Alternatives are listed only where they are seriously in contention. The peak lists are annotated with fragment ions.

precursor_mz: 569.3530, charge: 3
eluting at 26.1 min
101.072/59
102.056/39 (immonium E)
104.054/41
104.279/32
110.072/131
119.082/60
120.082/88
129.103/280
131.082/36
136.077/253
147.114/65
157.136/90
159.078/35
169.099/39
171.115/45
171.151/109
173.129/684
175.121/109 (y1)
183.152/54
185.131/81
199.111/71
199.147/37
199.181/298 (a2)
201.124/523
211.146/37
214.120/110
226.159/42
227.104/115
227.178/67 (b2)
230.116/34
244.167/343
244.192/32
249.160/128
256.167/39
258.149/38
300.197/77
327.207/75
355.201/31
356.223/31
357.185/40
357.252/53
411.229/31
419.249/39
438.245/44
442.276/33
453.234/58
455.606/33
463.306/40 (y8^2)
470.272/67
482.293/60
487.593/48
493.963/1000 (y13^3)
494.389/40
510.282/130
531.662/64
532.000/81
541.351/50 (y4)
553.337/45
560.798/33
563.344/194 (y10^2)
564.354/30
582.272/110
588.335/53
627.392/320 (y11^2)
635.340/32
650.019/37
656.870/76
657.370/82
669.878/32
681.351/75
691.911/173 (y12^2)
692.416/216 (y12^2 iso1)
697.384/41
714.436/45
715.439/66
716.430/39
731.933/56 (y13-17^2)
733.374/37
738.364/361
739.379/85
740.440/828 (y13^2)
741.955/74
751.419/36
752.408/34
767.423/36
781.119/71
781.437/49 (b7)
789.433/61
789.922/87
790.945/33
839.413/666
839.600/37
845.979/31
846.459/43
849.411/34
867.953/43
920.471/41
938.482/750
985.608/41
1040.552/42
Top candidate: LLPEKAETVLARLPR, 99%
Mods: none
Formula: C77H136N22O21
Intensity explained: 30%
Bond coverage: 7 of 14
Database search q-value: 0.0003
Protein match: 5-(Carboxyamino)imidazole ribonucleotide mutase (DEACI_2546, A0A8S0XC17)
Species: Acididesulfobacillus acetoxydans
Looks chimeric with: TVVTGVEMFR (2+), giving 201.124 b2, 582.272 y4, 738.364 y6, 839.413 y7, 938.482 y8

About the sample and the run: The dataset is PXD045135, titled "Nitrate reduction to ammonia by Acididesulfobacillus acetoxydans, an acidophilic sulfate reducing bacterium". Sample organism: Acididesulfobacillus acetoxydans. Experimental condition: strain: DSM 29876; material: cells; medium: anoxic basal medium with glycerol and yeast extract; time: mid-exponential phase; treatment: nitrate as electron acceptor (20 mM nitrate). The digest was prepared with trypsin. MS/MS on Orbitrap Exploris 480, fragmentation by HCD.